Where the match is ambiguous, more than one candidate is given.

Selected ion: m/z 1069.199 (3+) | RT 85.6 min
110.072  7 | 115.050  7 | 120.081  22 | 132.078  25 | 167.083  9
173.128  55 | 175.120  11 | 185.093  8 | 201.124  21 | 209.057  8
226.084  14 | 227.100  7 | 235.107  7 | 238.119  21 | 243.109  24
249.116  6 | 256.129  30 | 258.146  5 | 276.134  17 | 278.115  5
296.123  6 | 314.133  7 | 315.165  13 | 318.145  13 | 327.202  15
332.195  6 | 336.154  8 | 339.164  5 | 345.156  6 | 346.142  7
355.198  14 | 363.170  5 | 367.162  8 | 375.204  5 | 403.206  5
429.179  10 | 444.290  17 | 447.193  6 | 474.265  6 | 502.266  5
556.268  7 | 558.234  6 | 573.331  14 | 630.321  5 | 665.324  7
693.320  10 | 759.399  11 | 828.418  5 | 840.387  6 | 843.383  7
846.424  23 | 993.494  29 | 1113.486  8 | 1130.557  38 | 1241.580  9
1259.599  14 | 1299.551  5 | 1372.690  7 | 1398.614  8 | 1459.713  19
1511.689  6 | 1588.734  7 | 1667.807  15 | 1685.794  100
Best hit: SINQPSAVFQSFTIPESLEHFSGEEGVLR (firm)
Backbone bonds with an ion: 14 of 28 | Taxon: Corynebacterium glutamicum | Measured neutral mass: 3204.575 Da
Fragment matches: {"imm. H": 110.072, "imm. F": 120.081, "a2": 173.128, "y1": 175.120, "int PS": 185.093, "b2": 201.124, "int PE": 227.100, "int SF": 235.107, "int PSA-H2O": 238.119, "int NQ": 243.109, "int PSA": 256.129, "int FQ": 276.134, "int PES-H2O": 296.123, "int PES": 314.133, "b3": 315.165, "int SFT-H2O": 318.145, "int SFT": 336.154, "int PSAV": 355.198, "int VFQ": 375.204, "y4": 444.290, "int PSAVF": 502.266, "y5": 573.331, "int PSAVFQ": 630.321, "int PESLEH": 693.320, "y7": 759.399, "y8-H2O": 828.418, "y8": 846.424, "y9": 993.494, "y10": 1130.557, "y11-H2O": 1241.580, "y11": 1259.599, "y12": 1372.690, "y13": 1459.713, "y14": 1588.734, "y15-H2O": 1667.807, "y15": 1685.794}

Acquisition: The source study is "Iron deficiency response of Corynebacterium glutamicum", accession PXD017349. Origin (species): Corynebacterium glutamicum ATCC 13032. Digestion protease: trypsin. Mass spectrometer used: TripleTOF 6600.